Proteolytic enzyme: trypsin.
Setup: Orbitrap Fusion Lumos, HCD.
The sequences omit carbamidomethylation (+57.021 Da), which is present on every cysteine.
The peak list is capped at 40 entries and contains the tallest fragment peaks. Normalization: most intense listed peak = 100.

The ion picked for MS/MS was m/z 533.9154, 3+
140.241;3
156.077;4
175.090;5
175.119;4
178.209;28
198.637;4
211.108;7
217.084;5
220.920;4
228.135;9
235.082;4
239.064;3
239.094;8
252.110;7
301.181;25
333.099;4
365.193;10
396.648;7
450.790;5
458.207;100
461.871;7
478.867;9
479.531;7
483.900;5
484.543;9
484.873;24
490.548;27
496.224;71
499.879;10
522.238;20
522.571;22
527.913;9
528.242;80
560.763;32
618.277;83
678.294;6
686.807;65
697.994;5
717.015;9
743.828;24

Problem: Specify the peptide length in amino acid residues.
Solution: Residue count: 13.

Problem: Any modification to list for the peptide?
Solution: No, none to report.

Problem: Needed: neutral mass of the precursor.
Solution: By the relation M = (m/z − 1.00728) × 3, M is 1598.724 Da.

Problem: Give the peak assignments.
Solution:
175.119	y1 +R
301.181	y5 2+
560.763	y9 2+
618.277	y10 2+ +D
686.807	y11 2+ +H
458.207	y11 3+
743.828	y12 2+ +N
496.224	y12 3+
228.135	b2 +IN
365.193	b3 +H
678.294	y11-NH3 2+
211.108	b2-NH3
527.913	parent-H2O 3+
528.242	parent-NH3 3+
252.110	int(NH)

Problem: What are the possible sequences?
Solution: INHDETCEQRAAR
Confidence: firm